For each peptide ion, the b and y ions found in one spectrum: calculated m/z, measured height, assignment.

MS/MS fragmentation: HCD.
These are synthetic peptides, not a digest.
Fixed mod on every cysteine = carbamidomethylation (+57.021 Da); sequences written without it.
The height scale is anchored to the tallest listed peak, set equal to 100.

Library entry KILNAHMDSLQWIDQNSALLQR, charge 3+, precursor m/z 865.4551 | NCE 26
175.119/22 = y1
303.178/22 = y2
416.262/30 = y3
462.242/9 = b8²⁺
505.758/9 = b9²⁺
529.346/13 = y4
562.300/17 = b10²⁺
600.383/17 = y5
626.329/78 = b11²⁺
672.357/9 = y11²⁺
677.409/9 = b6
687.415/35 = y6
719.369/87 = b12²⁺
775.911/30 = b13²⁺
801.458/30 = y7
833.424/22 = b14²⁺
897.454/9 = b15²⁺
923.477/4 = b8
929.516/30 = y8
1010.509/9 = b9
1033.510/4 = b18²⁺
1044.543/100 = y9
1123.593/17 = b10
1157.627/30 = y10
1251.651/22 = b11
1343.707/13 = y11

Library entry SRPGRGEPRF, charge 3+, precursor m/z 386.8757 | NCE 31
166.086/8 = y1
244.140/15 = b2
277.662/12 = b5²⁺
306.172/8 = b6²⁺
370.694/85 = b7²⁺
381.206/12 = y6²⁺
398.215/4 = b4
409.717/8 = y7²⁺
419.240/65 = y3
458.243/100 = y8²⁺
605.304/8 = y5

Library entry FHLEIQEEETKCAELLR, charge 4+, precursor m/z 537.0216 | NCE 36
175.119/37 = y1
285.135/69 = b2
288.203/17 = y2
381.202/2 = y6²⁺
398.219/54 = b3
401.287/30 = y3
445.250/15 = y7²⁺
495.774/18 = y8²⁺
527.261/90 = b4
530.330/26 = y4
560.295/13 = y9²⁺
601.367/44 = y5
624.816/14 = y10²⁺
640.345/43 = b5
689.338/13 = y11²⁺
761.397/100 = y6
768.404/9 = b6
889.492/25 = y7
897.446/3 = b7
990.540/19 = y8
1119.583/3 = y9

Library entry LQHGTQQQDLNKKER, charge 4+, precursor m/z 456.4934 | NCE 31
175.119/13 = y1
242.150/8 = b2
304.162/10 = y2
333.172/10 = b6²⁺
337.701/16 = y5²⁺
379.209/9 = b3
394.243/100 = y6²⁺
397.201/6 = b7²⁺
451.756/28 = y7²⁺
507.271/46 = b13³⁺
515.786/32 = y8²⁺
527.941/22 = y13³⁺
537.278/14 = b5
579.815/13 = y9²⁺
643.844/7 = y10²⁺
665.337/13 = b6
674.394/24 = y5
722.879/20 = y12²⁺
787.478/13 = y6
793.395/8 = b7
902.505/9 = y7

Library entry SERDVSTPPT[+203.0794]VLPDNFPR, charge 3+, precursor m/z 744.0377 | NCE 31
175.119/2 = y1
272.172/7 = y2
373.183/27 = b3
429.727/2 = y7²⁺
488.210/9 = b4
533.283/73 = y4
587.278/9 = b5
648.310/3 = y5
674.310/6 = b6
728.378/10 = y11²⁺
745.363/100 = y6
775.358/51 = b7
858.447/21 = y7
957.515/9 = y8

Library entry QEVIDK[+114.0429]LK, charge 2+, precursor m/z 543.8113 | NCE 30
147.113/20 = y1
258.108/23 = b2
260.197/13 = y2
357.177/12 = b3
365.727/6 = y5²⁺
415.261/6 = y6²⁺
502.335/27 = y3
617.362/100 = y4
730.446/80 = y5
829.514/60 = y6
958.557/10 = y7

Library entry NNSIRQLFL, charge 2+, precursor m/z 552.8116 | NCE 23
132.102/18 = y1
229.093/27 = b2
279.170/80 = y2
316.125/8 = b3
357.188/9 = b6²⁺
392.254/3 = y3
413.730/22 = b7²⁺
487.264/35 = b8²⁺
495.790/4 = y8²⁺
520.313/4 = y4
585.310/6 = b5
676.414/22 = y5
713.369/14 = b6
789.498/20 = y6
826.453/100 = b7
876.530/50 = y7
973.521/26 = b8

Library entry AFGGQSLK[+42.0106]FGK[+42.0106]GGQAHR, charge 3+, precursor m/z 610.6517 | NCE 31
175.119/25 = y1
219.113/41 = b2
276.134/9 = b3
312.178/19 = y2
313.162/2 = y6²⁺
333.156/2 = b4
383.215/16 = y3
398.215/8 = y7²⁺
426.725/12 = y8²⁺
500.260/24 = y9²⁺
511.274/7 = y4
568.295/21 = y5
585.312/41 = y10²⁺
625.316/82 = y6
641.854/20 = y11²⁺
661.330/2 = b7
685.370/41 = y12²⁺
749.400/9 = y13²⁺
777.910/20 = y14²⁺
795.422/21 = y7
806.421/100 = y15²⁺
852.443/97 = y8
999.512/92 = y9
1169.617/41 = y10
1282.702/7 = y11
1369.734/5 = y12